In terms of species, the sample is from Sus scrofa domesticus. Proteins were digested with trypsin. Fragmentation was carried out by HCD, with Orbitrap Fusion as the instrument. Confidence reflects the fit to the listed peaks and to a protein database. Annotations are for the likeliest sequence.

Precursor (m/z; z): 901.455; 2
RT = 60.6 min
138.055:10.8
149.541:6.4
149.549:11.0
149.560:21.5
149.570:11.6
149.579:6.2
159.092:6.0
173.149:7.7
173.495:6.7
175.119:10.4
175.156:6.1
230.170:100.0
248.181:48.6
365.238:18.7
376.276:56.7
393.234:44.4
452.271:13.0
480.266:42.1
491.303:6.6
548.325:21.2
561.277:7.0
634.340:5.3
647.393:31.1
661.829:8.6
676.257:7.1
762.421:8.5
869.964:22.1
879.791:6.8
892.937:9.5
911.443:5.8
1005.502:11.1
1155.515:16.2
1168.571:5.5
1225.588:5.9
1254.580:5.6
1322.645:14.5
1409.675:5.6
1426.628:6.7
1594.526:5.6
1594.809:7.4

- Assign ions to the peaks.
  y1 +K(tmt) 376.276, y2 +D 491.303, y3 +G 548.325, y4 +V 647.393, y5 +D 762.421, y7 +NE 1005.502, y8 +Y 1168.571, y9 +G 1225.588, y10 +P 1322.645, y10++ 661.829, y11 +S 1409.675, b1 +(tmt)-Y 393.234, b2 +S 480.266, b4 +PG 634.340, b6 +YN 911.443, b8 +ED 1155.515, b9 +V 1254.580, b11 +GD 1426.628, a1 365.238, a2 452.271, prec-NH3++ 892.937, internal PGYNED 676.257, intact tag 230.170

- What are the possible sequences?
  (tmt)-YSPGYNEDVGDK(tmt)
Probability correct: 99%

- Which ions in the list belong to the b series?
  b1, b2, b4, b6, b8, b9 and b11.

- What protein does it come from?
  NADH dehydrogenase [ubiquinone] 1 alpha subcomplex subunit 10, mitochondrial (A0A8D0N428), residues 375 to 386; it is shared, with other genes numbering 7.